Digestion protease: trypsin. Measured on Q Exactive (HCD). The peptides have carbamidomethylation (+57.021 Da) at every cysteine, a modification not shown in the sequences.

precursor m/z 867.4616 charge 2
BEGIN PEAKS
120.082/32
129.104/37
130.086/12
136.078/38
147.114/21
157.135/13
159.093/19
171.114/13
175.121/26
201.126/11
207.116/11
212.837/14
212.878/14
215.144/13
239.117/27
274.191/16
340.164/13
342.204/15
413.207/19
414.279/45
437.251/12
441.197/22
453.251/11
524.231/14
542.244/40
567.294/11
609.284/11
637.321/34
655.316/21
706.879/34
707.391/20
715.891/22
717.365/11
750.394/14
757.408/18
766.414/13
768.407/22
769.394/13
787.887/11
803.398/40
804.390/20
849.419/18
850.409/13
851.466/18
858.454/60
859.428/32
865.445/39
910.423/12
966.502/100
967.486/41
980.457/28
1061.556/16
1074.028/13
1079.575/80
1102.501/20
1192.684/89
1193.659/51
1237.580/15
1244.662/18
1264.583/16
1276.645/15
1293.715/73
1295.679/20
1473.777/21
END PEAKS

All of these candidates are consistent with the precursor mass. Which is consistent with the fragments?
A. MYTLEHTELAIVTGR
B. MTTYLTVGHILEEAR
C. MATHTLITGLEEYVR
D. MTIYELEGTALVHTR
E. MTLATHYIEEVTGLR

Which one? C, MATHTLITGLEEYVR.

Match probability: 99%
Marked peaks: 175.12 y1 | 274.19 y2 | 437.25 y3 | 865.45 y7 | 966.50 y8 | 1079.58 y9 | 1192.68 y10 | 1293.72 y11 | 715.89 y12++ | 766.41 y13++ | 441.20 b4 | 542.24 b5 | 655.32 b6 | 768.41 b7 | 1061.56 y9-H2O | 706.88 y12-H2O++ | 707.39 y12-NH3++ | 757.41 y13-H2O++ | 524.23 b5-H2O | 637.32 b6-H2O | 750.39 b7-H2O | 851.47 b8-H2O | 858.45 precursor-H2O++ | 171.11 int GL | 239.12 int TH | 340.16 int THT | 453.25 int THTL | 136.08 imm. Y